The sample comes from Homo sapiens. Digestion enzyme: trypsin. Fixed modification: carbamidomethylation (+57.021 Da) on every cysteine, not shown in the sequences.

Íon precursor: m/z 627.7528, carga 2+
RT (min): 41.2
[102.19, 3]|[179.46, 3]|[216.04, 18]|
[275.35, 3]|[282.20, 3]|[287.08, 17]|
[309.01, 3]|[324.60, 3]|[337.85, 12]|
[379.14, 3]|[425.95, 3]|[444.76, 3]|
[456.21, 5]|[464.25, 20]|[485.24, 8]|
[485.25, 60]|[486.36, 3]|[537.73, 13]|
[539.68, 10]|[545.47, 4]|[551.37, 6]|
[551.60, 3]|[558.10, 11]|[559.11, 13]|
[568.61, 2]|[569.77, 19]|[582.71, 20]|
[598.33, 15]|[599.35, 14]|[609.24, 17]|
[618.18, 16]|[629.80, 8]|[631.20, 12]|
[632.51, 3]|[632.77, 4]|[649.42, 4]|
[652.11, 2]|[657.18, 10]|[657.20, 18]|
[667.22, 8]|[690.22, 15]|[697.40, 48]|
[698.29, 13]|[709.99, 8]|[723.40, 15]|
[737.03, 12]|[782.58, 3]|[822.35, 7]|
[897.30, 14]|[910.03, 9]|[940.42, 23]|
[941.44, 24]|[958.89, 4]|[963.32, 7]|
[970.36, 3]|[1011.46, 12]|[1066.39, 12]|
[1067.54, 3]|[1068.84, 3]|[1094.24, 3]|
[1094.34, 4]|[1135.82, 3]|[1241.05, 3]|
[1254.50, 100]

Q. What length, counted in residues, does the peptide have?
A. It has 8 residues.

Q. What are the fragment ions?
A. 485.25 = y3, 598.33 = y4, 697.40 = y5, 940.42 = y6, 1011.46 = y7, 558.10 = b3, 657.18 = b4, 216.04 = a1, 287.08 = a2, 1254.50 = prec

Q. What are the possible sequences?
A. Y[Phospho]AY[Phospho]VLFYR (secure)

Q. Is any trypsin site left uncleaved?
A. None present.

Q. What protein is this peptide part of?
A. Ubiquitin carboxyl-terminal hydrolase 19 (USP19, O94966), residues 1205 to 1212.

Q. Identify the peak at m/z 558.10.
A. Peak at m/z 558.10, assigned b3: the first 3 residues (YAY), charge 1+.